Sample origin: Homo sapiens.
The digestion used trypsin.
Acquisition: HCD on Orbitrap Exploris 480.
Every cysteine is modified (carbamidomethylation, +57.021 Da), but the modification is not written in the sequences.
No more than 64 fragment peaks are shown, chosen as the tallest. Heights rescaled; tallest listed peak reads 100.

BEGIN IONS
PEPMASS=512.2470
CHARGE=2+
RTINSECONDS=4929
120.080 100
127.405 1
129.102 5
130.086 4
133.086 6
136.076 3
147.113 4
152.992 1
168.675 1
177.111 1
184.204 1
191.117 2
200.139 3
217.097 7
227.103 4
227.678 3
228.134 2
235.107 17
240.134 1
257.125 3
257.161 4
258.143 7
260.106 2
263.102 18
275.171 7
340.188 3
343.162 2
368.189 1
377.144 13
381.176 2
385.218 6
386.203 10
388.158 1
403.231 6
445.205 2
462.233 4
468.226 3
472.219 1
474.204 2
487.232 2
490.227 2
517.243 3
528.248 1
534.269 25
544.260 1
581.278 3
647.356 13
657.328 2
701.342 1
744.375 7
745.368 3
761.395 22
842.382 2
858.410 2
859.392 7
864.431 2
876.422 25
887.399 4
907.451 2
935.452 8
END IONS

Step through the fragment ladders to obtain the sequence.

The precursor sits at m/z 512.2470 with charge 2+, so the neutral mass is 1022.479 Da.

We read the y series from the C-terminus, starting from water plus a proton (19.018):
y1 147.113: +128.095 = K
y2 275.171: +128.058 = Q
y3 403.231: +128.060 = Q
y4 534.269: +131.038 = M
y5 647.356: +113.087 = L/I
y6 761.395: +114.039 = N
y7 876.422: +115.027 = D
Final y -> MH+: 147.06 = F

In the b series, reading runs from the N-terminus and begins at a proton (1.007):
b2 263.102: +262.095 = a gap (could be D + F, or M + M, in either order)
b3 377.144: +114.042 = N
b4 490.227: +113.083 = L/I

The peptide that matches is FDNLMQQK, with a calculated mass of 1022.486 Da. The masses do not tell L from I, so that choice is not read from the ladders.

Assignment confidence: very high
Matched peaks:
mz,ion
147.113,y1
275.171,y2
403.231,y3
534.269,y4
647.356,y5
761.395,y6
876.422,y7
263.102,b2
377.144,b3
490.227,b4
129.102,y1-H2O
130.086,y1-NH3
257.161,y2-H2O
258.143,y2-NH3
385.218,y3-H2O
386.203,y3-NH3
517.243,y4-NH3
744.375,y6-NH3
858.410,y7-H2O
472.219,b4-H2O
235.107,a2
462.233,a4
200.139,int(NL-CO)
228.134,int(NL)
257.125,int(QQ)
260.106,int(MQ)
343.162,int(DNL)
474.204,int(DNLM)
487.232,int(NLMQ)
120.080,Imm-F